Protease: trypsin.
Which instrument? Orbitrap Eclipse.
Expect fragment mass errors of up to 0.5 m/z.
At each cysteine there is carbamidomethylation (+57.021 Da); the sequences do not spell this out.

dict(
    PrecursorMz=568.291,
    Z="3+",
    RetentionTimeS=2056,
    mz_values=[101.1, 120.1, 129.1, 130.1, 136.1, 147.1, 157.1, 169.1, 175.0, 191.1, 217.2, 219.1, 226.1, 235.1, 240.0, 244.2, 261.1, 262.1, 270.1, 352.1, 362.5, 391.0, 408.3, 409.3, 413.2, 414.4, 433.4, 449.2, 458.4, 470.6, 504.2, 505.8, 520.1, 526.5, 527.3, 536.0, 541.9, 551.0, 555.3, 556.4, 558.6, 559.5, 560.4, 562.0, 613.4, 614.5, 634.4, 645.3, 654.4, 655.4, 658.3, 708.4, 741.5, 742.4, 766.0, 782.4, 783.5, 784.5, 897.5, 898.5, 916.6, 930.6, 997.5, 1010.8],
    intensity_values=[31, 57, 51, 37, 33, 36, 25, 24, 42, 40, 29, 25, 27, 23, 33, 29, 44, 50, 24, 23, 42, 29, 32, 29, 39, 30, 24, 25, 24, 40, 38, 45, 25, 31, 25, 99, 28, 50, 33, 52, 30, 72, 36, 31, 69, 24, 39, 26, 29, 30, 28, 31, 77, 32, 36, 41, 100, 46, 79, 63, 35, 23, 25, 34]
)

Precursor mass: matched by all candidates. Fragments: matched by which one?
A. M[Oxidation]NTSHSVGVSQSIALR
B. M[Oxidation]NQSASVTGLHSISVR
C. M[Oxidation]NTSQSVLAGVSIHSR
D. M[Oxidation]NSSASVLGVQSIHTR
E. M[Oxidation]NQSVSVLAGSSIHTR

(D)
b and y ions matched: 6 for A, 3 for B, 4 for C, 12 for D and 6 for E.

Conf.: 99%
Peak annotations: 120.1 a1; 157.1 y1-18; 175.0 y1; 262.1 b2; 413.2 y3; 449.2 y8^2; 505.8 y9^2; 555.3 y10^2; 613.4 y5; 614.5 y5+i; 634.4 y12^2; 741.5 y6; 742.4 y6+i; 897.5 y8